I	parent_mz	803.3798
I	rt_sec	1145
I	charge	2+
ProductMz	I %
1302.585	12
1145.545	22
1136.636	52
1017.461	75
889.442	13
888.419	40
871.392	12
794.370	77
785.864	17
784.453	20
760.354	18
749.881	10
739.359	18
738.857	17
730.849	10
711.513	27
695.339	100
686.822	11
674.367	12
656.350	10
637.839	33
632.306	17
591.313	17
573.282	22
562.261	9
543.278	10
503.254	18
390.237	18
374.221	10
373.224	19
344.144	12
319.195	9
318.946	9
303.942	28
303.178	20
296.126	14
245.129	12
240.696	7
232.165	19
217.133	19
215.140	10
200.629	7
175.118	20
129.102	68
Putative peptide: ESPFKEQQEEQAR (99%)
Mass error: +1.2 ppm
Share of listed intensity explained: 54%
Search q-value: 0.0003
Organism: Mus musculus
Precursor neutral mass: 1604.745 Da
Order taken from the database: P3-F4, Q11-A12
Peak annotations: y1 at 175.118 | int PF-28 at 217.133 | int PF at 245.129 | b3-18 at 296.126 | int PFK at 373.224 | y3 at 374.221 | y4 at 503.254 | y9^2 at 573.282 | y5 at 632.306 | y11-17^2 at 686.822 | y11^2 at 695.339 | y12^2 at 738.857 | y12^2 iso1 at 739.359 | y6 at 760.354 | p-18^2 at 794.370 | y7-17 at 871.392 | y7 at 888.419 | y8 at 1017.461 | y9 at 1145.545

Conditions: organism=Mus musculus. The protein sample was treated with trypsin for digestion. Precursors were fragmented using HCD; instrument: Q Exactive HF.